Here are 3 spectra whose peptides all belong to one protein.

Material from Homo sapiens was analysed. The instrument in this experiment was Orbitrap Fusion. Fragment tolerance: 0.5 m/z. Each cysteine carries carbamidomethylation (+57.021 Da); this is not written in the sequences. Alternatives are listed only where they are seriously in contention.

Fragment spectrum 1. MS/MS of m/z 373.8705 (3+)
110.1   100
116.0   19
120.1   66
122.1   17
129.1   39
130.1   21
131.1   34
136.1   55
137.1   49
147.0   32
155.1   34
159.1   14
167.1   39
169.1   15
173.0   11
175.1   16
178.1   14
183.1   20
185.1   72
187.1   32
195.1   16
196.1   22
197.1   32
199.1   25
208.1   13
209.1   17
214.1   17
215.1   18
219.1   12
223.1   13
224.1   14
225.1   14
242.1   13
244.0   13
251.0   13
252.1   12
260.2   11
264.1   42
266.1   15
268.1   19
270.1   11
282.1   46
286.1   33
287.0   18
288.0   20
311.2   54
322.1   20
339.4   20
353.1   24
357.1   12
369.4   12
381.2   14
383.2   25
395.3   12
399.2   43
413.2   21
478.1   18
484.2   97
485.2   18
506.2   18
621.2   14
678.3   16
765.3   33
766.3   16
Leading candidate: LQLSGHAMPR[Label:13C(6)15N(4)]
Match confidence: firm
Alternative assignments: none in contention
Peak labels: 185.1 [y1] | 282.1 [y2] | 413.2 [y3] | 484.2 [y4] | 621.2 [y5] | 311.2 [y5 2+] | 678.3 [y6] | 765.3 [y7] | 383.2 [y7 2+] | 242.1 [b2] | 167.1 [y1-H2O] | 264.1 [y2-H2O] | 224.1 [b2-H2O] | 214.1 [a2] | 110.1 [H immonium] | 485.2 [y4 M+1] | 766.3 [y7 M+1]

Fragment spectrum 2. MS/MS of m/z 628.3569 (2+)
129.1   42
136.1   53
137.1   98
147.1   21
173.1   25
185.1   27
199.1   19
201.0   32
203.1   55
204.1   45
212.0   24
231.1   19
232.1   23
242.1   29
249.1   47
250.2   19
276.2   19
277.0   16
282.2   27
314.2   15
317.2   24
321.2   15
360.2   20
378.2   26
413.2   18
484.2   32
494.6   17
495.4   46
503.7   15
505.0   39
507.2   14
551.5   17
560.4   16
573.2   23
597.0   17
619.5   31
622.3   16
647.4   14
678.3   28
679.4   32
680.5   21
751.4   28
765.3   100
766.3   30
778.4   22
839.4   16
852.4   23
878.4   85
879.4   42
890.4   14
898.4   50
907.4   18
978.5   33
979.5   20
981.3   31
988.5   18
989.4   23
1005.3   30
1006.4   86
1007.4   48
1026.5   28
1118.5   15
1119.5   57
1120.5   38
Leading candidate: K[Label:13C(6)15N(2)]LQLSGHAMPR[Label:13C(6)15N(4)]
Match confidence: firm
Alternative assignments: none in contention
Peak labels: 185.1 [y1] | 282.2 [y2] | 413.2 [y3] | 484.2 [y4] | 678.3 [y6] | 765.3 [y7] | 878.4 [y8] | 1006.4 [y9] | 503.7 [y9 2+] | 1119.5 [y10] | 250.2 [b2] | 378.2 [b3] | 988.5 [y9-H2O] | 989.4 [y9-NH3] | 232.1 [b2-H2O] | 360.2 [b3-H2O] | 560.4 [y10 2+ or b5-H2O] | 619.5 [precursor-H2O 2+] | 766.3 [y7 M+1] | 879.4 [y8 M+1] | 1007.4 [y9 M+1] | 1120.5 [y10 M+1]

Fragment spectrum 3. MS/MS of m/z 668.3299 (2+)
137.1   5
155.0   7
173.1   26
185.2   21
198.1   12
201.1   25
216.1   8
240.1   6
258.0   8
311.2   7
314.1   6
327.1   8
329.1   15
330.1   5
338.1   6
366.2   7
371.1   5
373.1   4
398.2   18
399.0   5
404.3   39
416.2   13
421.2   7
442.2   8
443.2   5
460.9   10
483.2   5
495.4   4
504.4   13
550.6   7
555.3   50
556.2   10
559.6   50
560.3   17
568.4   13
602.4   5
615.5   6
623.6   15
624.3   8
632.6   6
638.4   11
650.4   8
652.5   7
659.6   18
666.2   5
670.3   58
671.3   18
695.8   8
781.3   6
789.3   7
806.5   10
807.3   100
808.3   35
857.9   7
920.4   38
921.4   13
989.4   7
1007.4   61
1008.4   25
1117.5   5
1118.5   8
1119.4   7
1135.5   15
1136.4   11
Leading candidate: AEQSLHDLQER[Label:13C(6)15N(4)]
Match confidence: firm
Alternative assignments: none in contention
Peak labels: 185.2 [y1] | 314.1 [y2] | 442.2 [y3] | 555.3 [y4] | 670.3 [y5] | 807.3 [y6] | 404.3 [y6 2+] | 920.4 [y7] | 460.9 [y7 2+] | 1007.4 [y8] | 504.4 [y8 2+] | 1135.5 [y9] | 568.4 [y9 2+] | 201.1 [b2] | 329.1 [b3] | 416.2 [b4] | 666.2 [b6] | 781.3 [b7] | 789.3 [y6-H2O] | 989.4 [y8-H2O] | 1117.5 [y9-H2O] | 1118.5 [y9-NH3] | 311.2 [b3-H2O] | 398.2 [b4-H2O] | 173.1 [a2] | 659.6 [precursor-H2O 2+] | 399.0 [b4-H2O M+1] | 556.2 [y4 M+1] | 671.3 [y5 M+1] | 808.3 [y6 M+1] | 921.4 [y7 M+1] | 1008.4 [y8 M+1] | 1119.4 [y9-NH3 M+1] | 1136.4 [y9 M+1]

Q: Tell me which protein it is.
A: Stromal interaction molecule 1 (STIM1, Q13586).

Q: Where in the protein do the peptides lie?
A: KLQLSGHAMPR (156-166), LQLSGHAMPR (157-166), AEQSLHDLQER (254-264).

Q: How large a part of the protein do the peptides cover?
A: 22 of the 685 residues, or 3%.